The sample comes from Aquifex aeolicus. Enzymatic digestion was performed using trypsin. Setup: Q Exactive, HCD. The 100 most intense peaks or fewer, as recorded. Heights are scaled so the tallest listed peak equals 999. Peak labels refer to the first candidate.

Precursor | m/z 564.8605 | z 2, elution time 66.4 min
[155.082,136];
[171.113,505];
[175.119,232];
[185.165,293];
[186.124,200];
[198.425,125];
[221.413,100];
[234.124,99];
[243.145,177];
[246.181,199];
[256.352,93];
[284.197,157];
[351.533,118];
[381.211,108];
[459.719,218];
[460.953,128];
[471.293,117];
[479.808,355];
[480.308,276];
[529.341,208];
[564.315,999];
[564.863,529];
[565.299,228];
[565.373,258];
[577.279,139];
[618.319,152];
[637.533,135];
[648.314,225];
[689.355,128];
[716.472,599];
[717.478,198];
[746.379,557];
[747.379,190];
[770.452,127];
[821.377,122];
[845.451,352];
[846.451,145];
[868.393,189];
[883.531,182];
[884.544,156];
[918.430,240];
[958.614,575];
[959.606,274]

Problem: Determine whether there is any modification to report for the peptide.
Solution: Negative.

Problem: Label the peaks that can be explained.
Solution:
y2	246.181
y6	716.472
y9	958.614
y9++	479.808
y10++	529.341
b2	171.113
b8	770.452
b9	883.531
y9-NH3++	471.293
precursor++	564.863
int GGK	243.145
y9++ iso1	480.308
y6 iso1	717.478

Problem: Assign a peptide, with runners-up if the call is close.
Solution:
1) AVGGKPIFLVK | near certain
Likely interfering peptide: VAIVGATGEVGR, 2+, precursor 564.82. Ions: y1 175.119, b3 284.197, y6 618.319, y7 689.355, y8 746.379, y9 845.451